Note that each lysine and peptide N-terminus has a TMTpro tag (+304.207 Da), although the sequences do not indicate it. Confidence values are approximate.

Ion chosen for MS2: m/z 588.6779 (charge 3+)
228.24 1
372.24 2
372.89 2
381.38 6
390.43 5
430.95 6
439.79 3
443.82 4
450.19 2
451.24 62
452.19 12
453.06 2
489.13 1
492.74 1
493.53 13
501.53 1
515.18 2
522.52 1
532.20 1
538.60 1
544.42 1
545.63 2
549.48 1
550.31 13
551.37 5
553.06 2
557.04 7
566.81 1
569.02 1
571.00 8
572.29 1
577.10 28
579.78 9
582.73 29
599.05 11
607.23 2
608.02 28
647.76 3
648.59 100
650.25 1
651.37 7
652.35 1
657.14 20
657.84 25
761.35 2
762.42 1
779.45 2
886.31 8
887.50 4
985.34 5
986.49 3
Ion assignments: 451.24 is y1, 550.31 is y2, 651.37 is y3, 390.43 is y4^2, 439.79 is y5^2, 886.31 is b5, 443.82 is b5^2, 985.34 is b6, 493.53 is b6^2, 608.02 is b8^2, 657.84 is b9^2, 430.95 is y5-H2O^2, 647.76 is y9-H2O^2, 648.59 is b9-H2O^2, 582.73 is parent-H2O^3, 551.37 is y2 M+1, 652.35 is y3 M+1, 887.50 is b5 M+1, 986.49 is b6 M+1
Proposed peptides:
#1 FYDGVVQTVK, probability 99%
PTMs: only the fixed ones
Formula: C70[13C]14H132N14[15N]4O22
Calculated monoisotopic mass: 1763.0115 Da
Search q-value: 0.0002
Organism: Homo sapiens
Precursor neutral mass: 1763.012 Da
Stretches of unproven order: F1-V5

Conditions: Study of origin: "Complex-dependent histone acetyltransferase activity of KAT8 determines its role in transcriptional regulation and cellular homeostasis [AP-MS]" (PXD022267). Taxonomy: Homo sapiens. Sample conditions: strain: THP-1; material: cells, anti-FLAG immunoprecipitate; treatment: anti-FLAG pull-down; mixed bait: parental, FLAG-KANSL2, FLAG-KANSL3, FLAG-KAT8. Proteolytic enzyme: trypsin. The fragmentation method was CID, and the measurements were made on Orbitrap Fusion Lumos. Expect fragment mass errors of up to 0.5 m/z.